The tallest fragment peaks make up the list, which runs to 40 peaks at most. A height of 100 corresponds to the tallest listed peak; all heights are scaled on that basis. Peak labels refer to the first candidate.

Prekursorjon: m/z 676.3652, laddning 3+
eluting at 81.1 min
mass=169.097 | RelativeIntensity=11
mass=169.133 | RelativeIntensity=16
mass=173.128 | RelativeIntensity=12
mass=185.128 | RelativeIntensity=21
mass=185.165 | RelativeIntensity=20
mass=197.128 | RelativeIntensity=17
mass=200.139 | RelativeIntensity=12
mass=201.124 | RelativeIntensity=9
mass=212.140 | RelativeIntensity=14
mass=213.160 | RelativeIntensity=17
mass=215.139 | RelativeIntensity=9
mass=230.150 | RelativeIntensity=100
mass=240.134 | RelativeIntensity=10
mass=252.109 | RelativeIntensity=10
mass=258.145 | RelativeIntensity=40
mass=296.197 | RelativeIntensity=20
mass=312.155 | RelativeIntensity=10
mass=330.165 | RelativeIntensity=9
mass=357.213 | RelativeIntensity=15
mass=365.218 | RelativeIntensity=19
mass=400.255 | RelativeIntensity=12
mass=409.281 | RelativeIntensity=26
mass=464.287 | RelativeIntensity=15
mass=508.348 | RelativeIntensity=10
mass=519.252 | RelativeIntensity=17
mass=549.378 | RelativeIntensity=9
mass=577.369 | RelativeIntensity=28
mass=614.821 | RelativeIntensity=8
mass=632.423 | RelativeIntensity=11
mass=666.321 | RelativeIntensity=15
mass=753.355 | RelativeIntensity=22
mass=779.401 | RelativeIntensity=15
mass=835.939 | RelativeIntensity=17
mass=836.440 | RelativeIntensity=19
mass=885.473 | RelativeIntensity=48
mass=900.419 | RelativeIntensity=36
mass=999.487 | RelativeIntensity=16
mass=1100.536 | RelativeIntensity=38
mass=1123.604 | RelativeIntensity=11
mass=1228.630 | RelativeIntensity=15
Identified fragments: 519.252 y5; 666.321 y6; 753.355 y7; 900.419 y8; 999.487 y9; 1100.536 y10; 1228.630 y11; 614.821 y11^2; 779.401 y14^2; 835.939 y15^2; 885.473 y16^2; 258.145 b2; 357.213 b3; 240.134 b2-H2O; 230.150 a2; 173.128 TV-CO internal; 185.165 IV-CO internal; 197.128 TL-H2O internal; 201.124 TV internal; 213.160 IV internal; 215.139 TL internal; 312.155 IDT-H2O internal; 330.165 IDT internal; 836.440 y15^2 iso1
Plausible peptides:
#1 [+57.0215]-SIVIDTLKTVFSFGSNNK (prob. 65%)
#2 other (prob. 35%)

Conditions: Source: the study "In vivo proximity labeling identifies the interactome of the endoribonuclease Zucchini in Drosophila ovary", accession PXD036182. This sample is of Drosophila melanogaster origin. Sample details: material: ovary; genotype: transgenic Zucchini-TurboID; treatment: bait: Zucchini-TurboID; extract: streptavidin-enriched biotinylated peptides. Digestion enzyme: trypsin. Data were collected with HCD fragmentation on Orbitrap Eclipse.